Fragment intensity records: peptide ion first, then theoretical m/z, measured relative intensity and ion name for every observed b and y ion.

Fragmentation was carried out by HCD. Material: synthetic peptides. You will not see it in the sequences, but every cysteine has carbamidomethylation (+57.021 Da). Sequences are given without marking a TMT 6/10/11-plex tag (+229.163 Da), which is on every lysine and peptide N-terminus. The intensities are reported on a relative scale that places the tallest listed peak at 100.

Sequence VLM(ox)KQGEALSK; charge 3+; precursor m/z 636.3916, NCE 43
329.239 = 100 <b1>
376.276 = 57 <y1>
442.323 = 49 <b2>
463.308 = 70 <y2>
566.352 = 2 <b6++>
576.392 = 25 <y3>
589.358 = 3 <b3>
630.873 = 4 <b7++>
647.429 = 34 <y4>
659.908 = 13 <y8++>
666.391 = 2 <b8++>
722.934 = 8 <b9++>
766.450 = 2 <b10++>
776.472 = 8 <y5>
833.493 = 27 <y6>
961.552 = 11 <y7>
1531.892 = 6 <b10>

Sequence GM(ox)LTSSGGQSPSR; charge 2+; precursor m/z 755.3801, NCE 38
175.119 = 30 <y1>
262.151 = 2 <y2>
287.192 = 14 <b1>
359.204 = 21 <y3>
434.227 = 10 <b2>
446.236 = 7 <y4>
547.311 = 6 <b3>
631.316 = 4 <y6>
648.359 = 7 <b4>
688.337 = 100 <y7>
775.369 = 14 <y8>
822.423 = 4 <b6>
862.401 = 41 <y9>
936.466 = 3 <b8>
963.449 = 23 <y10>
1064.524 = 6 <b9>
1076.533 = 16 <y11>

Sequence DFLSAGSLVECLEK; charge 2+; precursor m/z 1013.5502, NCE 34
345.197 = 79 <b1>
376.276 = 100 <y1>
492.266 = 74 <b2>
505.318 = 41 <y2>
605.350 = 87 <b3>
618.402 = 20 <y3>
692.382 = 60 <b4>
763.419 = 41 <b5>
778.433 = 44 <y4>
820.440 = 13 <b6>
907.476 = 68 <y5>
1006.544 = 15 <y6>
1020.556 = 20 <b8>
1119.628 = 53 <y7>
1248.667 = 18 <b10>
1263.682 = 17 <y9>
1421.751 = 35 <y11>

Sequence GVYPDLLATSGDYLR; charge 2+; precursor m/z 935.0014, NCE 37
175.119 = 46 <y1>
287.192 = 46 <b1>
288.203 = 8 <y2>
386.260 = 100 <b2>
451.266 = 92 <y3>
549.323 = 83 <b3>
566.293 = 4 <y4>
623.315 = 6 <y5>
710.347 = 8 <y6>
761.403 = 73 <b5>
811.394 = 12 <y7>
874.487 = 37 <b6>
882.432 = 21 <y8>
987.571 = 25 <b7>
995.516 = 15 <y9>
1058.608 = 17 <b8>
1108.600 = 75 <y10>
1159.656 = 4 <b9>
1223.627 = 12 <y11>
1320.679 = 75 <y12>
1418.736 = 15 <b12>
1483.743 = 27 <y13>
1581.800 = 4 <b13>
1582.811 = 8 <y14>

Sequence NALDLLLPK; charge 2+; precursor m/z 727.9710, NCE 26
344.213 = 8 <b1>
376.276 = 4 <y1>
415.250 = 11 <b2>
473.328 = 100 <y2>
528.334 = 14 <b3>
586.413 = 27 <y3>
643.361 = 48 <b4>
699.497 = 14 <y4>
756.445 = 20 <b5>
812.581 = 33 <y5>
869.529 = 35 <b6>
927.608 = 11 <y6>
982.613 = 60 <b7>
1040.692 = 7 <y7>
1111.729 = 5 <y8>